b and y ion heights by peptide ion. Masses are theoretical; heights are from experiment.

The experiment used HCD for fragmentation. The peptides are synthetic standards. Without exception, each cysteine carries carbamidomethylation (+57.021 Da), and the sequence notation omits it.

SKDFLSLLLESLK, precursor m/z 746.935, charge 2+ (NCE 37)
* 147.113(76) "y1"
* 216.134(78) "b2"
* 260.197(41) "y2"
* 331.161(48) "b3"
* 347.229(68) "y3"
* 476.271(49) "y4"
* 589.356(55) "y5"
* 702.440(50) "y6"
* 902.556(100) "y8"
* 1162.708(40) "y10"
* 1277.735(69) "y11"

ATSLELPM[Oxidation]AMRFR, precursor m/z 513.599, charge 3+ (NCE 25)
* 173.092(16) "b2"
* 462.731(16) "y7^2"
* 502.251(4) "b5"
* 519.273(19) "y8^2"
* 583.794(57) "y9^2"
* 640.336(29) "y10^2"
* 683.852(100) "y11^2"
* 734.376(10) "y12^2"

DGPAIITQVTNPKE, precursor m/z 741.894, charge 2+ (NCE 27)
* 148.060(1) "y1"
* 173.056(1) "b2"
* 270.108(24) "b3"
* 276.155(6) "y2"
* 341.146(61) "b4"
* 373.208(50) "y3"
* 454.230(64) "b5"
* 458.740(1) "y8^2"
* 487.251(19) "y4"
* 567.314(19) "b6"
* 571.824(1) "y10^2"
* 588.299(19) "y5"
* 655.869(18) "y12^2"
* 668.361(7) "b7"
* 668.367(7) "b13^2"
* 684.380(2) "y13^2"
* 687.367(14) "y6"
* 796.420(4) "b8"
* 815.426(14) "y7"
* 895.488(8) "b9"
* 916.473(64) "y8"
* 996.536(5) "b10"
* 1029.557(100) "y9"
* 1110.579(3) "b11"
* 1142.642(21) "y10"
* 1213.679(4) "y11"

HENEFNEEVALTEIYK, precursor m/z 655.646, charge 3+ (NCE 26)
* 147.113(6) "y1"
* 267.109(3) "b2"
* 310.176(11) "y2"
* 329.135(3) "b5^2"
* 381.152(4) "b3"
* 383.721(2) "y6^2"
* 386.156(5) "b6^2"
* 419.239(2) "y7^2"
* 423.260(6) "y3"
* 450.678(29) "b7^2"
* 468.774(4) "y8^2"
* 510.194(22) "b4"
* 515.199(23) "b8^2"
* 552.303(10) "y4"
* 564.733(13) "b9^2"
* 600.252(8) "b10^2"
* 653.350(41) "y5"
* 656.794(1) "b11^2"
* 657.263(29) "b5"
* 707.318(3) "b12^2"
* 766.435(50) "y6"
* 771.306(31) "b6"
* 837.472(100) "y7"
* 900.348(35) "b7"
* 936.540(42) "y8"
* 1029.391(75) "b8"
* 1065.583(16) "y9"
* 1128.459(9) "b9"
* 1194.625(4) "y10"
* 1199.496(9) "b10"
* 1308.668(1) "y11"

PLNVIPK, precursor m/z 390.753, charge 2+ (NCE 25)
* 147.113(39) "y1"
* 211.144(27) "b2"
* 244.166(100) "y2"
* 325.187(24) "b3"
* 357.250(8) "y3"
* 424.255(53) "b4"
* 537.340(17) "b5"
* 570.361(52) "y5"
* 683.445(45) "y6"

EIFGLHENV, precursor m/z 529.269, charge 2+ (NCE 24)
* 118.086(9) "y1"
* 232.129(3) "y2"
* 243.134(34) "b2"
* 334.672(2) "y6^2"
* 361.172(2) "y3"
* 390.202(2) "b3"
* 408.206(63) "y7^2"
* 447.224(1) "b4"
* 464.748(3) "y8^2"
* 498.231(22) "y4"
* 560.308(1) "b5"
* 611.315(8) "y5"
* 668.336(59) "y6"
* 697.367(1) "b6"
* 815.405(100) "y7"
* 928.489(1) "y8"
* 940.452(5) "b8"

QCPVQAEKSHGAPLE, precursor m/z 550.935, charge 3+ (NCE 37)
* 148.060(100) "y1"
* 261.145(36) "y2"
* 289.096(52) "b2"
* 358.197(69) "y3"
* 386.149(3) "b3"
* 429.234(5) "y4"
* 485.218(16) "b4"
* 583.275(7) "b10^2"
* 583.794(3) "y11^2"
* 613.276(2) "b5"
* 623.315(8) "y6"
* 647.304(3) "b12^2"
* 681.854(8) "y13^2"
* 684.313(2) "b6"
* 710.347(5) "y7"
* 838.442(9) "y8"
* 967.484(5) "y9"
* 1038.521(12) "y10"
* 1166.580(3) "y11"

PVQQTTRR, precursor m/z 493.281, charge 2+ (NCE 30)
* 175.119(100) "y1"
* 197.128(24) "b2"
* 325.187(12) "b3"
* 395.220(28) "y6^2"
* 406.225(22) "b7^2"
* 789.433(9) "y6"
* 811.442(31) "b7"

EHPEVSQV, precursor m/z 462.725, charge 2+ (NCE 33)
* 118.086(64) "y1"
* 246.145(4) "y2"
* 267.109(100) "b2"
* 333.177(4) "y3"
* 364.162(5) "b3"
* 493.204(58) "b4"
* 592.273(64) "b5"
* 679.305(20) "b6"
* 807.363(10) "b7"

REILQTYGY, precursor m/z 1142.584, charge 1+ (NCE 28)
* 286.151(46) "b2"
* 399.235(53) "b3"
* 512.319(100) "b4"
* 640.378(58) "b5"
* 741.425(53) "b6"
* 744.356(24) "y6"
* 904.489(88) "b7"

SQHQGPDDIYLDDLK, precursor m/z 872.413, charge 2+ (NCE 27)
* 147.113(12) "y1"
* 216.098(5) "b2"
* 260.197(26) "y2"
* 353.157(30) "b3"
* 375.224(11) "y3"
* 481.215(32) "b4"
* 490.251(12) "y4"
* 538.237(15) "b5"
* 603.335(10) "y5"
* 696.338(5) "y12^2"
* 742.818(7) "b13^2"
* 750.317(5) "b7"
* 764.868(100) "y13^2"
* 766.398(13) "y6"
* 865.344(7) "b8"
* 879.482(10) "y7"
* 978.428(9) "b9"
* 994.509(11) "y8"
* 1141.491(8) "b10"
* 1206.589(15) "y10"
* 1254.575(5) "b11"
* 1263.610(57) "y11"
* 1369.602(7) "b12"
* 1391.669(11) "y12"
* 1484.629(14) "b13"
* 1597.713(6) "b14"

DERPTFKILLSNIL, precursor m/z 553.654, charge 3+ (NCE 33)
* 132.102(100) "y1"
* 245.077(4) "b2"
* 245.186(16) "y2"
* 401.178(21) "b3"
* 437.725(3) "b7^2"
* 494.267(17) "b8^2"
* 550.809(38) "b9^2"
* 607.351(17) "b10^2"
* 650.867(15) "b11^2"
* 707.888(72) "b12^2"
* 746.347(23) "b6"
* 764.430(11) "b13^2"
* 874.442(9) "b7"
* 987.526(9) "b8"
* 1100.610(6) "b9"
* 1213.694(2) "b10"

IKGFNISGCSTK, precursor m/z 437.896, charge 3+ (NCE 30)
* 147.113(8) "y1"
* 242.186(5) "b2"
* 248.115(1) "y4^2"
* 248.160(9) "y2"
* 280.663(1) "b5^2"
* 320.142(5) "y6^2"
* 335.193(17) "y3"
* 337.205(1) "b6^2"
* 376.684(1) "y7^2"
* 380.721(1) "b7^2"
* 446.276(3) "b4"
* 495.223(11) "y4"
* 552.245(62) "y5"
* 560.319(34) "b5"
* 599.798(6) "y11^2"
* 639.277(100) "y6"
* 673.403(8) "b6"
* 752.361(5) "y7"